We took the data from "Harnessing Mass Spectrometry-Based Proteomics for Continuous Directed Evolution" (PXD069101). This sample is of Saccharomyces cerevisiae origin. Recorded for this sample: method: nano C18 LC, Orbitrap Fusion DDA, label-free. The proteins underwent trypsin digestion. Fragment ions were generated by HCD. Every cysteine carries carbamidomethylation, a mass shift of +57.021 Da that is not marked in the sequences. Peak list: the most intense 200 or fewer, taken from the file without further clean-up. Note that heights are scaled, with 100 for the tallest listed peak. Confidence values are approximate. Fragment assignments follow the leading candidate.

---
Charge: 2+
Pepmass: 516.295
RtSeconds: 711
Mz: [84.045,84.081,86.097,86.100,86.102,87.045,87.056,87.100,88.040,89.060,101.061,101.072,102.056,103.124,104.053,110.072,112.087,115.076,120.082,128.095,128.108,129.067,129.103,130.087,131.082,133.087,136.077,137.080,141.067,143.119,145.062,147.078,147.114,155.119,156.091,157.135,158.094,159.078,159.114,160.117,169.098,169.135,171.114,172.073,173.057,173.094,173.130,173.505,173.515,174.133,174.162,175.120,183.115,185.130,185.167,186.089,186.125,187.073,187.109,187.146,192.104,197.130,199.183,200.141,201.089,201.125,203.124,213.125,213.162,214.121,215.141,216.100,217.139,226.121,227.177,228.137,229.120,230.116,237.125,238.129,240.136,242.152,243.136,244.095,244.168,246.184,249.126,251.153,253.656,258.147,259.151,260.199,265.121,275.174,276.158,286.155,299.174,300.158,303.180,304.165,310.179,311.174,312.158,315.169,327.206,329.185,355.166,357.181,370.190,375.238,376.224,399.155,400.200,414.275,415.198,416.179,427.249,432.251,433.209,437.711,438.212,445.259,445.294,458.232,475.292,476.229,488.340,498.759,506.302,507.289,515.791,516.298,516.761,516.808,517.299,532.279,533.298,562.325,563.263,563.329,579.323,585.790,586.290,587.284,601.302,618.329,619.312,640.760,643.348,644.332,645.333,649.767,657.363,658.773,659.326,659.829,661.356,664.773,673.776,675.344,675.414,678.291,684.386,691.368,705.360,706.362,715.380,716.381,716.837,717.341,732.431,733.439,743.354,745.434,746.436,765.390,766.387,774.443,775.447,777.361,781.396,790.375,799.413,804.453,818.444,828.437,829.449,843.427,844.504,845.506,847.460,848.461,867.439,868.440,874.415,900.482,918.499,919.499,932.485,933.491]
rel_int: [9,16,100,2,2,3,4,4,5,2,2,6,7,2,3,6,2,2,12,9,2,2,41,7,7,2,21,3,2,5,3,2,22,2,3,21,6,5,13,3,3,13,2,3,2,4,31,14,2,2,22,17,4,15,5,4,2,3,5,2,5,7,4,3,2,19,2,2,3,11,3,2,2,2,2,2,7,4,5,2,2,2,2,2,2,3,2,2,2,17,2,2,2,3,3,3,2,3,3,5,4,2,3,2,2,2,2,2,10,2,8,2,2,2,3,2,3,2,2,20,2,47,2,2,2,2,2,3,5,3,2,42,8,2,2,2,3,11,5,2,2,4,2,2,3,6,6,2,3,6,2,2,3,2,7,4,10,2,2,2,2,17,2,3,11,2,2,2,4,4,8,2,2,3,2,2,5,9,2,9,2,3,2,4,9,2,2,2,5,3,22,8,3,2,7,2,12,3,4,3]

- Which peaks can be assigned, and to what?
  147.114 → y_1
275.174 → y_2
376.224 → y_3
475.292 → y_4
562.325 → y_5
675.414 → y_6
732.431 → y_7
847.460 → y_8
918.499 → y_9
185.130 → b_2
300.158 → b_3
357.181 → b_4
129.103 → y_1-H2O
130.087 → y_1-NH3
258.147 → y_2-NH3
829.449 → y_8-H2O
900.482 → y_9-H2O
157.135 → a_2
329.185 → a_4
507.289 → prec-H2O(2+)
516.298 → prec(2+)
244.095 → int(ADG)
84.045 → immonium Q-NH3
84.081 → immonium K-NH3
86.097 → immonium L/I
88.040 → immonium D
101.072 → immonium Q
259.151 → y_2-NH3 isotope
563.329 → y_5 isotope
733.439 → y_7 isotope
848.461 → y_8 isotope
919.499 → y_9 isotope

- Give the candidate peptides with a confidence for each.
  LADGLSVTQK
How sure: 99%

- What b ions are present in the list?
  b2, b3 and b4.

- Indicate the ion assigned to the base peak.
  Ion: immonium L/I. m/z: 86.097. Corresponds to the immonium ion of leucine or isoleucine.

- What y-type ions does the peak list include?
  y1, y2, y3, y4, y5, y6, y7, y8 and y9.

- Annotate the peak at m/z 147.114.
  m/z 147.114 is assigned as y_1, that is, the last residue (K), charge 1+.